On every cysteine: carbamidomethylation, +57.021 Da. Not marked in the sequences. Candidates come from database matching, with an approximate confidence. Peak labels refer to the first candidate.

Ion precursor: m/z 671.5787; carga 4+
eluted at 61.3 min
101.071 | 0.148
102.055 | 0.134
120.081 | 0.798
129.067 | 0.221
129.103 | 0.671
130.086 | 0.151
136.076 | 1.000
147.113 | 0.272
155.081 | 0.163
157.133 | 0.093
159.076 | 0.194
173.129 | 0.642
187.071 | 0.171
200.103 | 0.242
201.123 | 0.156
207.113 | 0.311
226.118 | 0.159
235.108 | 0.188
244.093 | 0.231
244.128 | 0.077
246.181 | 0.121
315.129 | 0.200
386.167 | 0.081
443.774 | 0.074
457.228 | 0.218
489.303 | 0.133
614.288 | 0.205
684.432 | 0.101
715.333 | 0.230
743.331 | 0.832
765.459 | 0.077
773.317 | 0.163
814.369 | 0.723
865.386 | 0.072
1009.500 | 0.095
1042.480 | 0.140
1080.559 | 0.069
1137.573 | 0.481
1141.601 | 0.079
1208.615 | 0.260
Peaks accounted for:
101.071	Imm-Q
102.055	Imm-E
129.067	internal AG
129.103	y1-H2O
130.086	y1-NH3
136.076	Imm-Y
147.113	y1
159.076	internal DA-CO
187.071	internal DA
200.103	internal AGA
235.108	b4-NH3^2
244.093	internal DAG
244.128	internal DK
246.181	y2
315.129	internal DAGA
489.303	y4
614.288	b5
715.333	a6
743.331	b6
814.369	b7
1042.480	b9
1080.559	y9
1137.573	y10
1208.615	y11
Match: DDRVQEALDAGAAYAGADEYIDKVK - very likely
Calculated mass: 2682.2773 Da; Precursor error: +3.1 ppm; Explained intensity: 68%; Backbone bonds with an ion: 10 of 24; Stretches of unproven order: D1-Q5, L8-D9, A10-Y14, A17-I21, D22-K23

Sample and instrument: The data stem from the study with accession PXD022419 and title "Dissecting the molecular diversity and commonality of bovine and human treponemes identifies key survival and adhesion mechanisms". Proteolysis was carried out with trypsin. These spectra were measured on Q Exactive.